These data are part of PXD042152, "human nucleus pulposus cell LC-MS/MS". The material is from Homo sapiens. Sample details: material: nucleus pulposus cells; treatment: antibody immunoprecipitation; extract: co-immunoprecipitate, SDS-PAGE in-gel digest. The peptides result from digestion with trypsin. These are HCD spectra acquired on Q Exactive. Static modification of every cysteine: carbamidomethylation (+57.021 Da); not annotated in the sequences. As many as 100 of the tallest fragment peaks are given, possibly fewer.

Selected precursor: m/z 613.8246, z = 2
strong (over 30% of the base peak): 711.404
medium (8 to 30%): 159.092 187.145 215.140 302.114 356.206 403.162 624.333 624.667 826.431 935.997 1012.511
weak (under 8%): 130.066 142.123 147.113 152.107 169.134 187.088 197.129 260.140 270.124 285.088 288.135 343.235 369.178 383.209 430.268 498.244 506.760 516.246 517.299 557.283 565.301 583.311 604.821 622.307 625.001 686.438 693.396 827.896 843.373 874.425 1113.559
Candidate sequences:
  ITWDPPSSPVK (0.99)
Molecular formula: C57H87N13O17
Calculated mass: 1225.6343 Da
Precursor mass error: +0.3 ppm
Bond coverage: 8 of 10
Source protein: Collagen alpha-1(XIV) chain (COL14A1, Q05707)
Taxon: Homo sapiens
Neutral mass: 1225.635 Da
Residues the ladder does not order: P9-V10
Fragment annotation: 147.11 = y1 +K, 343.24 = y3 +PV, 430.27 = y4 +S, 517.30 = y5 +S, 711.40 = y7 +PP, 356.21 = y7++, 826.43 = y8 +D, 1012.51 = y9 +W, 506.76 = y9++, 1113.56 = y10 +T, 557.28 = y10++, 215.14 = b2 +IT, 516.25 = b4 +WD, 693.40 = y7-H2O, 197.13 = b2-H2O, 383.21 = b3-H2O, 187.15 = a2, 604.82 = precursor-H2O++, 260.14 = internal TW-CO, 270.12 = internal TW-H2O, 288.14 = internal TW, 302.11 = internal WD, 369.18 = internal PPSS, 403.16 = internal TWD, 565.30 = internal PPSSPV, 159.09 = Imm-W